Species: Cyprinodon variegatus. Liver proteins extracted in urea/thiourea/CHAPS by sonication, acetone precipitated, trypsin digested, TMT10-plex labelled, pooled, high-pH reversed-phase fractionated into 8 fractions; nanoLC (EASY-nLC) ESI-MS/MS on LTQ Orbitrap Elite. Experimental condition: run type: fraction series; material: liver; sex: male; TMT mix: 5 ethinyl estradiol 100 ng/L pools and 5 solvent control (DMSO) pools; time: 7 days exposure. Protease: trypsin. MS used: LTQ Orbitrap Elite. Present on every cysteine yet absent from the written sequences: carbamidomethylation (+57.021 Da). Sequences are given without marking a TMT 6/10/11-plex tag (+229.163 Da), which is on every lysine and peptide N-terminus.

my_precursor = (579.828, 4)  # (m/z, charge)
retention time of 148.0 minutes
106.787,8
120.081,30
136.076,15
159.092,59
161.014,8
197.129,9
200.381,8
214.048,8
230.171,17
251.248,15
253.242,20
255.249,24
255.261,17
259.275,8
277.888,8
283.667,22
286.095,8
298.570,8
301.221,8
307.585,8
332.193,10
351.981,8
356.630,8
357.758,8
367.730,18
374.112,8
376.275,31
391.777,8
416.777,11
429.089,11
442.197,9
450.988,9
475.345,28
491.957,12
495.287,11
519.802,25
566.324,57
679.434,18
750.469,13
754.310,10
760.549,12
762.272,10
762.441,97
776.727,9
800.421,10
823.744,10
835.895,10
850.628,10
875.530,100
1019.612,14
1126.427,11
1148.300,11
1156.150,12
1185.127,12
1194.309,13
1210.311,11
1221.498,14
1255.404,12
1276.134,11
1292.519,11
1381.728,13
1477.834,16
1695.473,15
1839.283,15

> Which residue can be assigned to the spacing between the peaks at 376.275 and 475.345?
The spacing of 99.070 matches valine (V), whose residue mass is 99.068.

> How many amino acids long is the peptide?
Residue count: 18.

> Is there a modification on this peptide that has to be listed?
No, nothing to report.

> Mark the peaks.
{"376.28": "y1", "475.35": "y2", "679.43": "y4", "750.47": "y5", "495.29": "b3", "566.32": "b4", "283.67": "b4++", "332.19": "b5++", "762.44": "b6", "875.53": "b7", "519.80": "b8++", "197.13": "int(PV)", "120.08": "immonium F", "136.08": "immonium Y", "159.09": "immonium W", "230.17": "intact tag"}

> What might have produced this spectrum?
GHAAPVLYAAWAEAGFVK
Estimated confidence: 99%